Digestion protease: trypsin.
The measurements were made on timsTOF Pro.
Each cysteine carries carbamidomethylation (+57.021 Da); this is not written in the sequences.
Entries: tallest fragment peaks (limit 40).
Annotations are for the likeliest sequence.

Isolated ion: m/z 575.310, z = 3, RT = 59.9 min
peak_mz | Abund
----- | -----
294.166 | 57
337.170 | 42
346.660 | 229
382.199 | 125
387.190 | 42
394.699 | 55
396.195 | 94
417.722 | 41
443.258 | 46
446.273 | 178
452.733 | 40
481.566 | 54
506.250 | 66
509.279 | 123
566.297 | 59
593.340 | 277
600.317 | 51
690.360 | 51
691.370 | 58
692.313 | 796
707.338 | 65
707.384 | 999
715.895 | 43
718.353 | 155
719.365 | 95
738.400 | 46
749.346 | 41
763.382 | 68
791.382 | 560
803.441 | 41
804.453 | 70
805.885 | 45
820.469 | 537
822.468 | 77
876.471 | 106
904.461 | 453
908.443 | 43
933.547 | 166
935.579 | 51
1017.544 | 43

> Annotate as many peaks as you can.
m/z 707.38: y6
m/z 692.31: b6
m/z 791.38: b7
m/z 820.47: y7
m/z 904.46: b8
m/z 593.34: y5
m/z 346.66: b6^2
m/z 446.27: y4
m/z 933.55: y8
m/z 509.28: b9^2
m/z 876.47: a8
m/z 396.20: b7^2
m/z 763.38: a7
m/z 506.25: b4
m/z 566.30: b10^2
m/z 294.17: b2
m/z 690.36: y6-17
m/z 1017.54: b9
m/z 715.90: y13^2
m/z 387.19: b7-18^2
m/z 803.44: y7-17
m/z 452.73: b8^2

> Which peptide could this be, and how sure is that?
  RHPDADVLINFASLR (secure, 99%)

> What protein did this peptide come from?
ATP-citrate synthase (XAT740_LOCUS25956, A0A814ZRR4, Adineta ricciae), residues 579 to 593 (shared; other genes: 12).

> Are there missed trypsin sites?
Missed cleavage count: 1; located after R1.

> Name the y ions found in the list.
y4, y5, y6, y7, y8 and y13.

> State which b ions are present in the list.
b2, b4, b6, b7, b8, b9 and b10.